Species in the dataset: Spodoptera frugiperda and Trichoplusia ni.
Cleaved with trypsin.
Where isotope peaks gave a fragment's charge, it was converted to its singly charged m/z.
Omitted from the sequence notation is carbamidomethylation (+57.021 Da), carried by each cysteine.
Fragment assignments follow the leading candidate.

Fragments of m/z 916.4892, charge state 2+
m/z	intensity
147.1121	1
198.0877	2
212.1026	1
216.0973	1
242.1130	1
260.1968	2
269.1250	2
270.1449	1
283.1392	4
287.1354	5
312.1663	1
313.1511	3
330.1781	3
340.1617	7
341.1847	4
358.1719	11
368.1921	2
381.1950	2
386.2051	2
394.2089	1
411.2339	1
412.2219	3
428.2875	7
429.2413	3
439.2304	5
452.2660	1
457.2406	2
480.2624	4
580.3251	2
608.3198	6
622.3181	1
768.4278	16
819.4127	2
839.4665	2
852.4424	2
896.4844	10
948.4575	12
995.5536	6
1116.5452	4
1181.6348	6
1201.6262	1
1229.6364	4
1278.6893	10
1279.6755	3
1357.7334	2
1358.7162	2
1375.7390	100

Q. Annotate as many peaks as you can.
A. 147.1121: y1 +K, 260.1968: y2 +L, 428.2875: y4 +PA, 768.4278: y7 +PNE, 839.4665: y8 +A, 896.4844: y9 +G, 995.5536: y10 +V, 1181.6348: y11 +W, 1278.6893: y12 +P, 1375.7390: y13 +P, 216.0973: b3 +GSA, 287.1354: b4 +A, 358.1719: b5 +A, 457.2406: b6 +V, 1357.7334: y13-H2O, 1358.7162: y13-NH3, 198.0877: b3-H2O, 269.1250: b4-H2O, 340.1617: b5-H2O, 439.2304: b6-H2O, 819.4127: b9-H2O, 330.1781: a5, 212.1026: internal PN, 283.1392: internal APN, 381.1950: internal PPW, 480.2624: internal VPPW, 608.3198: internal PPWVGA, 622.3181: internal PNEPAL

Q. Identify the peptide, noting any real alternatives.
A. GSAAAVPPWVGAPNEPALK (prob. 99%)

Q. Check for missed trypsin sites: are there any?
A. No.

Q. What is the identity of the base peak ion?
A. m/z 1375.7390 corresponds to y13, i.e. the last 13 residues (PPWVGAPNEPALK), charge 1+.